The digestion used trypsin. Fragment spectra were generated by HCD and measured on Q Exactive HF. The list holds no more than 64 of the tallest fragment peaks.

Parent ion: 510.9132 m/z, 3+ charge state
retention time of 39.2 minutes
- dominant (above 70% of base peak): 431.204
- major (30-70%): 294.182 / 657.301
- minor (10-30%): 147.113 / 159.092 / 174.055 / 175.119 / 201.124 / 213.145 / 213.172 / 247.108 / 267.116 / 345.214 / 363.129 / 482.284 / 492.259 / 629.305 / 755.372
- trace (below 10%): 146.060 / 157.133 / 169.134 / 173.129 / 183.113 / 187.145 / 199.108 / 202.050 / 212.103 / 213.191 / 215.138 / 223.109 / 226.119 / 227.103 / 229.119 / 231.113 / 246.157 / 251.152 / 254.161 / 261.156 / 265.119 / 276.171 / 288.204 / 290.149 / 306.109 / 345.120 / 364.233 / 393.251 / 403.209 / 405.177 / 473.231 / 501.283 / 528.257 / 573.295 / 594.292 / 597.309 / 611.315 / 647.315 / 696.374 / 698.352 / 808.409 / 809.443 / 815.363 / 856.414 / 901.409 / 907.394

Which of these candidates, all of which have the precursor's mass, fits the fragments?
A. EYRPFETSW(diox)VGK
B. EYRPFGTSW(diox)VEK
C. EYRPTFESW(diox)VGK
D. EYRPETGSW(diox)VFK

EYRPETGSW(diox)VFK, option D. b and y ions matched in the spectrum: 1 for A, 1 for B, 2 for C and 7 for D.

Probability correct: 90%
What each peak is: y1 147.113, Imm-W 159.092, a2 265.119, y2-H2O 276.171, y2 294.182, internal-GSW(diox)-H2O 345.120, internal-GSW(diox) 363.129, y3 393.251, internal-SW(diox)V 405.177, b3-H2O 431.204, b4-H2O 528.257, y4-NH3 594.292, y4 611.315, b5-H2O 657.301, y5 698.352, y6 755.372, b7-H2O 815.363, y7 856.414